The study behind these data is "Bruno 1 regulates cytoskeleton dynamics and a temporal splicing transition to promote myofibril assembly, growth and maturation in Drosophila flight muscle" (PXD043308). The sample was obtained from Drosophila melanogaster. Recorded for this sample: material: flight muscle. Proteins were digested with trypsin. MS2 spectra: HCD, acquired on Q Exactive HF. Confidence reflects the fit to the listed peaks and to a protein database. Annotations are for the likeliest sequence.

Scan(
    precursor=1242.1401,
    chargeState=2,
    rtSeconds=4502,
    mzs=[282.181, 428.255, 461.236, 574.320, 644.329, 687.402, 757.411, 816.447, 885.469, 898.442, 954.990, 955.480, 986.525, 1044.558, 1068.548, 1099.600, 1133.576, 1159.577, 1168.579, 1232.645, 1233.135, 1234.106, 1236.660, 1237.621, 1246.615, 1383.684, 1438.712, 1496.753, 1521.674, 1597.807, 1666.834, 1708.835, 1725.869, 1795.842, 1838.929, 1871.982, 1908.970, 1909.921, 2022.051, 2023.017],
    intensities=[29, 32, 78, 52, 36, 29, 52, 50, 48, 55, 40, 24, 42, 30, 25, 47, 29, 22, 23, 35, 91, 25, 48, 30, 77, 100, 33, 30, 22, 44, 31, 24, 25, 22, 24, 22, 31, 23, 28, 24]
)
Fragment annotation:
461.24	y4
574.32	y5
687.40	y6
816.45	y7
1044.56	y9
1159.58	y10
1246.62	y11
1383.68	y12
1496.75	y13
1597.81	y14
1725.87	y15
1838.93	y16
1237.62	b10
1909.92	b16
955.48	b16^2
2023.02	b17
1133.58	b19^2
1708.84	y15-NH3
282.18	b2-H2O
1233.14	parent-H2O^2
Sequence: K[+58.0055]LESELQTLHSDLDELLNEAK
Confidence: 40%